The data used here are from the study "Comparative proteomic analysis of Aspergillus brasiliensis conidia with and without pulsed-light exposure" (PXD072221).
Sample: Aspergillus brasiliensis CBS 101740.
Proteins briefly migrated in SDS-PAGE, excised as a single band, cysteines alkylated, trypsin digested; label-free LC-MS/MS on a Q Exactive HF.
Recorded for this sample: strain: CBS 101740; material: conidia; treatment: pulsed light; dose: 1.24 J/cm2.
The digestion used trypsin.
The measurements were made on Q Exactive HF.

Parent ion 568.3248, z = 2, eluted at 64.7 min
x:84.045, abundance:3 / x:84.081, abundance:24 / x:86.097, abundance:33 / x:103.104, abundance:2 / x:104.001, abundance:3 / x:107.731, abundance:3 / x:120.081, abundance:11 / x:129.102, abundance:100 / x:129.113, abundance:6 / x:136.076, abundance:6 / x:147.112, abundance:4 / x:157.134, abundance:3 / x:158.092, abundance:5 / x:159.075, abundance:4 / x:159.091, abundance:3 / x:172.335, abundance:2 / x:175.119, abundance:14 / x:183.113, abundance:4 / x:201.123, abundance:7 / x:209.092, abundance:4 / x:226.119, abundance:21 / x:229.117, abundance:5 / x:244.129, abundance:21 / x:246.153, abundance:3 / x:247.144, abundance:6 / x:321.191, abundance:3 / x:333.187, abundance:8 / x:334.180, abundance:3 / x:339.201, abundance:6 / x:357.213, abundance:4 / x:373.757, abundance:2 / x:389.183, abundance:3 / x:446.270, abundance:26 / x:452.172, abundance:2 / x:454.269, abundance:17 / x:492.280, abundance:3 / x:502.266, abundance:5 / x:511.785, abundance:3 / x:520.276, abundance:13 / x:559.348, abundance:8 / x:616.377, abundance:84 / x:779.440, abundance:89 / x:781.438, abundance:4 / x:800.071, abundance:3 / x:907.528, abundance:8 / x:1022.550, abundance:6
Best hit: LDKYGIISAR - 0.99
PTMs: none; Calculated monoisotopic mass: 1134.6397 Da; Share of listed intensity explained: 68%; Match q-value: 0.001; Observed mass: 1134.635 Da; Peptide ends: one end was not made by the enzyme
Ions assigned: {"84.081": "immonium K-NH3", "86.097": "immonium L/I", "129.113": "immonium R", "136.076": "immonium Y", "158.092": "y1-NH3", "159.075": "SA internal", "175.119": "y1", "201.123": "a2", "229.117": "b2", "244.129": "DK internal", "246.153": "y2", "333.187": "y3", "339.201": "b3-H2O", "357.213": "b3", "446.270": "y4", "454.269": "y8++", "492.280": "a4", "502.266": "b4-H2O", "511.785": "y9++", "520.276": "b4", "559.348": "y5", "616.377": "y6", "779.440": "y7", "907.528": "y8", "1022.550": "y9"}